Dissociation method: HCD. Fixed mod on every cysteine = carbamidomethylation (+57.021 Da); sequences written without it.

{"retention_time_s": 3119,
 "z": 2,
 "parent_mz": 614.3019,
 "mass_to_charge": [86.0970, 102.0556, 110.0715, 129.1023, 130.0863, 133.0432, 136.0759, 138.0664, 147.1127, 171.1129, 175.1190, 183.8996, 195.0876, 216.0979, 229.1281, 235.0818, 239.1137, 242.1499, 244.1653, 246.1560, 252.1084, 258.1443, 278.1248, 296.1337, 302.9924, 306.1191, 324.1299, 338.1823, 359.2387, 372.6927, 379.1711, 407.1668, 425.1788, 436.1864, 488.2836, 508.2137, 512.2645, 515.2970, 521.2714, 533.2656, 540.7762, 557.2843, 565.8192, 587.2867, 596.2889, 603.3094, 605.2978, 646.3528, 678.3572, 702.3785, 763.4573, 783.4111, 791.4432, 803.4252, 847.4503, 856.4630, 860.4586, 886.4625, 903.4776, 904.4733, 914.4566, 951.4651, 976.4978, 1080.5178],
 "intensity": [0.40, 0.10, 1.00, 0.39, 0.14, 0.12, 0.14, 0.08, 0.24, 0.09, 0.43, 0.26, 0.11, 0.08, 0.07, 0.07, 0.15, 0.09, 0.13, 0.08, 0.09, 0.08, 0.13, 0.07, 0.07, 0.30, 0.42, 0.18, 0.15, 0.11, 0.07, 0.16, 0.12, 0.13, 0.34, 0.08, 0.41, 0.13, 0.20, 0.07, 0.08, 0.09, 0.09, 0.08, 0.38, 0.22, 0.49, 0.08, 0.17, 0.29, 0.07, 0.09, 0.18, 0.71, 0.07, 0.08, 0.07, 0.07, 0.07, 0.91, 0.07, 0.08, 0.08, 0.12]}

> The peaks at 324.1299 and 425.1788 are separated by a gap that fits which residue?
Spacing 101.0489 -> threonine (T), residue mass 101.0477.

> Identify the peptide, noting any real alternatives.
Q[+0.9840]GHTTVDELAR
Match confidence: 99%
Close rivals: none

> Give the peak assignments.
imm L/I 86.0970
a1 102.0556
imm H 110.0715
y1 175.1190
GH internal 195.0876
y2-NH3 229.1281
HT internal 239.1137
y2 246.1560
a3 296.1337
b3-H2O 306.1191
b3 324.1299
y3 359.2387
b4-H2O 407.1668
b4 425.1788
y4 488.2836
b5-H2O 508.2137
y9-H2O++ 512.2645
y9++ 521.2714
y10-H2O++ 540.7762
y5 603.3094
prec-H2O++ 605.2978
y6 702.3785
y7 803.4252
y8-H2O 886.4625
y8 904.4733

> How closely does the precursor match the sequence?
Using the theoretical m/z of 614.3018, one obtains an error of +0.1 ppm.

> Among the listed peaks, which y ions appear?
y1, y2, y3, y4, y5, y6, y7, y8 and y9.

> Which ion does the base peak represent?
The ion imm H accounts for m/z 110.0715: the immonium ion of histidine.